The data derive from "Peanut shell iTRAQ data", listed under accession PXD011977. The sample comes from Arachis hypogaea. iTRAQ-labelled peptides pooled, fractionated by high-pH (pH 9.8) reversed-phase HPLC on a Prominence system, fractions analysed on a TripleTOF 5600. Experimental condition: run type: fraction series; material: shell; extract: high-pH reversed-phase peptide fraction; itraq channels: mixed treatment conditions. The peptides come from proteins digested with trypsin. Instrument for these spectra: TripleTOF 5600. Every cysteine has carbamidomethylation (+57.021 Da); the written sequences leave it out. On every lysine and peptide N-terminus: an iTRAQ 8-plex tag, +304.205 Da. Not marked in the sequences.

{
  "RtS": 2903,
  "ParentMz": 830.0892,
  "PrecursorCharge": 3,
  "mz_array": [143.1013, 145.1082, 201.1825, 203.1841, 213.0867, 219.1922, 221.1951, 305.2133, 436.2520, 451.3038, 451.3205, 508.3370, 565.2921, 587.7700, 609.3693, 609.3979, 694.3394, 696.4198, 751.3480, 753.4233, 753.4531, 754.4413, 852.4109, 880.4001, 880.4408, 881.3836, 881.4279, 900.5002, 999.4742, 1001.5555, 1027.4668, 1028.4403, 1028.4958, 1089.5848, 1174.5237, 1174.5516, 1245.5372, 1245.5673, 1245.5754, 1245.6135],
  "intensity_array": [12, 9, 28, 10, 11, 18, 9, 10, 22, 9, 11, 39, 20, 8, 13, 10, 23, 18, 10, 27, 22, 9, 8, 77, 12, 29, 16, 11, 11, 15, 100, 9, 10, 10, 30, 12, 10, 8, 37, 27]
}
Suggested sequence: MEEGEFFAIETFGSTGK - firm
PTMs: only the fixed ones
Chemical formula: C98[13C]14H170N24[15N]2O35S
Calculated mass: 2487.2453 Da
Error: +0.2 ppm
Explained intensity: 58%
Backbone bonds with an ion: 15 of 16
Neutral mass: 2487.246 Da
Order not shown by the fragments: I9-E10
Assignments:
tag ion 305.2133
b1 436.2520
y1 451.3205
y2 508.3370
b2 565.2921
y3 609.3979
b3 694.3394
y4 696.4198
b4 751.3480
y5 753.4531
a5 852.4109
b5 880.4001
y6 900.5002
a6 999.4742
y7 1001.5555
b6 1027.4668
b7 1174.5516
b8 1245.5754